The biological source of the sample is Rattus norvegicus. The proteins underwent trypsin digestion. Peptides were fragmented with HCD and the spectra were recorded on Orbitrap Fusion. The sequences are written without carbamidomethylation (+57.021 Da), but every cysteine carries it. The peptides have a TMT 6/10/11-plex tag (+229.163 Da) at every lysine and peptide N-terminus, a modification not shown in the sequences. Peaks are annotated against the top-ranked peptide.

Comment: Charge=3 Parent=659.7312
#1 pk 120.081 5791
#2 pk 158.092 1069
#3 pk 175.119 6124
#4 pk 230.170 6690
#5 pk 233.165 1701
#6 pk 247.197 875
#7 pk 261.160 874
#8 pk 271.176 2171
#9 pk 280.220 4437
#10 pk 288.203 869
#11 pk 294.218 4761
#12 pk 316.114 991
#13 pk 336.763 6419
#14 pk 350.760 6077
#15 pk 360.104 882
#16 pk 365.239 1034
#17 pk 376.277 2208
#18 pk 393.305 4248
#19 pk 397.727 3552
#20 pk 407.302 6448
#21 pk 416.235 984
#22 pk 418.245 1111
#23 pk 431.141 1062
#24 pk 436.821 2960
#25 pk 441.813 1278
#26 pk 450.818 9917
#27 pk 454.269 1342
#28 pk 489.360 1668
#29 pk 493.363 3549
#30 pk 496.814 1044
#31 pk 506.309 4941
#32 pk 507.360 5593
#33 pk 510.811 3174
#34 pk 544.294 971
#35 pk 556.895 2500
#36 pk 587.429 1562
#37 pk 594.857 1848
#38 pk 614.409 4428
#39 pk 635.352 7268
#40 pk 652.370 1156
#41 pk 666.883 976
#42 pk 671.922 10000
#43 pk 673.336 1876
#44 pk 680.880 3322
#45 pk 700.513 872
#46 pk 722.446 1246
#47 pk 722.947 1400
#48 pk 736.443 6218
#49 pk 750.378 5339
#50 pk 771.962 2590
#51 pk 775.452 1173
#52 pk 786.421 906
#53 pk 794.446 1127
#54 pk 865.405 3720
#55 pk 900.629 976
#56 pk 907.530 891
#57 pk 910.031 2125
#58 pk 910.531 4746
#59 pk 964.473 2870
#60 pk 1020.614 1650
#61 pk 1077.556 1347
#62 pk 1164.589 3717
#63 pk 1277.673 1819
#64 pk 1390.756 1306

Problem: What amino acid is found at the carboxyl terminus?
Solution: R, arginine.

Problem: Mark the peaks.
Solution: F immonium 120.081; y1-NH3 158.092; y1 175.119; cleaved tag 230.170; FI-CO internal 233.165; FI internal 261.160; y2-NH3 271.176; y2 288.203; b1²⁺ 294.218; DEA internal 316.114; b2²⁺ 350.760; DDE internal 360.104; b3²⁺ 407.302; y3-NH3 418.245; DDEA internal 431.141; b4-H2O²⁺ 441.813; b4²⁺ 450.818; y4 506.309; b5²⁺ 507.360; b6²⁺ 556.895; b1 587.429; b7²⁺ 614.409; y5 635.352; b8²⁺ 671.922; b2 700.513; b9²⁺ 736.443; y6 750.378; b10²⁺ 771.962; y7 865.405; b4 900.629; y8 964.473; y9 1077.556; y10 1164.589; y11 1277.673; y12 1390.756

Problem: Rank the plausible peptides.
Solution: KLLSLVDDEAFIR
Est. probability: 0.99
Runners-up: none

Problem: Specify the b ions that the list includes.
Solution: b1, b2, b3, b4, b5, b6, b7, b8, b9 and b10.

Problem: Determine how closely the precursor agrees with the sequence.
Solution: A theoretical m/z of 659.7310 puts the error at +0.3 ppm.

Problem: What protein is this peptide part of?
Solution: Glycogen phosphorylase, brain form (Pygb, P53534), residues 521 to 533.

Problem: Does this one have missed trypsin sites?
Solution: 1 left uncut: after K1.